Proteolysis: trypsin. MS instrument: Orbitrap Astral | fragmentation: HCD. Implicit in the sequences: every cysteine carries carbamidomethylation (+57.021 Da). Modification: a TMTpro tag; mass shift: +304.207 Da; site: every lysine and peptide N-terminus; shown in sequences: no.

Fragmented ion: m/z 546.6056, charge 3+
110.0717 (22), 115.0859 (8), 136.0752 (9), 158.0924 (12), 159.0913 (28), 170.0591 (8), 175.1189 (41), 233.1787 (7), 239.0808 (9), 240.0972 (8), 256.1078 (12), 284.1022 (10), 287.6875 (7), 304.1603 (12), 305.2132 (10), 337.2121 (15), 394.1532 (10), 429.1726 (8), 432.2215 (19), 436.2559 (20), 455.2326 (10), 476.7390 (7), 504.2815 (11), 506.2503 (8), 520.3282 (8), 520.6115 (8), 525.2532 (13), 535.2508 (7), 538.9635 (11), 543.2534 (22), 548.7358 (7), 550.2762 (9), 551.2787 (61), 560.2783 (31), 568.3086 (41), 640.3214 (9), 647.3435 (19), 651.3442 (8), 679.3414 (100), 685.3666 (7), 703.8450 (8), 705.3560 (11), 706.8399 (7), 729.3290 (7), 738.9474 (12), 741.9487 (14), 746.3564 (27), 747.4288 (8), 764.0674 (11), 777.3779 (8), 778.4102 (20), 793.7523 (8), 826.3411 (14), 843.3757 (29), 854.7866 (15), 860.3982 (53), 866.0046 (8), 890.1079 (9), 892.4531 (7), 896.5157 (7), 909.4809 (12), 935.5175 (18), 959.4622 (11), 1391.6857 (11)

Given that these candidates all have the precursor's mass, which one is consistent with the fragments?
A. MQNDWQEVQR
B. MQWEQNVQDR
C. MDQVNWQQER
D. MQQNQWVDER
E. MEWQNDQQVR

Answer: C (MDQVNWQQER). Count the b and y ions that match: 2 for A, 2 for B, 12 for C, 3 for D and 2 for E.

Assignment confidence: 99%
Fragment matches: 175.1189 y1, 304.1603 y2, 432.2215 y3, 560.2783 y4, 746.3564 y5, 860.3982 y6, 959.4622 y7, 436.2559 b1, 551.2787 b2, 679.3414 b3, 778.4102 b4, 892.4531 b5, 158.0924 y1-17, 543.2534 y4-17, 729.3290 y5-17, 843.3757 y6-17, 651.3442 a3, 159.0913 immonium W, 305.2132 tag ion